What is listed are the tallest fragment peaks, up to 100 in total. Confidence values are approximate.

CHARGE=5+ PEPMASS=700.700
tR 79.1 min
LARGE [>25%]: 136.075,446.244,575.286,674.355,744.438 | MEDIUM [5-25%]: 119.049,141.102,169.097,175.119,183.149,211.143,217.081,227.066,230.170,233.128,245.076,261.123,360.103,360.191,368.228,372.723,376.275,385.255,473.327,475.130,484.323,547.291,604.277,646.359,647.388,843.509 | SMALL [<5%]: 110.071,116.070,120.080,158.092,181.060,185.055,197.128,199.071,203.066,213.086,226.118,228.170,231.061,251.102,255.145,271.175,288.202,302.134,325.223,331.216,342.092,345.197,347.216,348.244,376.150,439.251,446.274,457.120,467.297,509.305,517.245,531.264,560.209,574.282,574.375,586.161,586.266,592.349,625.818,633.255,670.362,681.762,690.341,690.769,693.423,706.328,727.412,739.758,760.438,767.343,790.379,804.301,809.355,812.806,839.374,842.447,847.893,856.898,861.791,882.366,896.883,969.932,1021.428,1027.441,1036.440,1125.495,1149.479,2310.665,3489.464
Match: (+229.16)-TDEVPAGGS(+79.97)RS(+79.97)EAEDEDDEDYVPYVPLR (confidence 55%) or (+229.16)-TDEVPAGGS(+79.97)RSEAEDEDDEDY(+79.97)VPYVPLR (confidence 20%) or (+229.16)-TDEVPAGGSRS(+79.97)EAEDEDDEDY(+79.97)VPYVPLR (confidence 20%)
Protein match: Probable ATP-dependent RNA helicase DDX41 (DDX41, Q9UJV9)
Position in protein: 13-40
Observed mass: 3498.464 Da
What each peak is (best match):
immonium Y 136.075
int. PA-CO 141.102
y1-NH3 158.092
int. PA 169.097
y1 175.119
int. PL-CO 183.149
int. VP 197.128
int. DD-CO 203.066
int. PL 211.143
int. DE-CO 217.081
int. PAG 226.118
int. DE-H2O 227.066
cleaved tag 230.170
int. DD 231.061
int. PY-CO 233.128
int. DE 245.076
int. PY 261.123
y2-NH3 271.175
y2 288.202
b1 331.216
int. DED-H2O 342.092
int. DED 360.103
int. YVP 360.191
y3-NH3 368.228
y6 2+ 372.723
y3 385.255
b2 446.244
y4-NH3 467.297
int. DEDD 475.130
y4 484.323
a3 547.291
b3 575.286
y10 2+ 625.818
a4 646.359
y5 647.388
b4 674.355
y6-NH3 727.412
y6 744.438
b14-H3PO4 2+ 839.374
b6 842.447
y7 843.509
b15-H3PO4 2+ 896.883
y17 2+ 1027.441

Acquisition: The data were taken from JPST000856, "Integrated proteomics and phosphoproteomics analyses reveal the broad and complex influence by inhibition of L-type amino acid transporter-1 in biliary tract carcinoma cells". Source species: Homo sapiens. Sample conditions: strain: KKU-213; material: biliary tract cancer cells; extract: IMAC phosphopeptide enrichment. The proteins were cleaved with trypsin. Recorded on Q Exactive.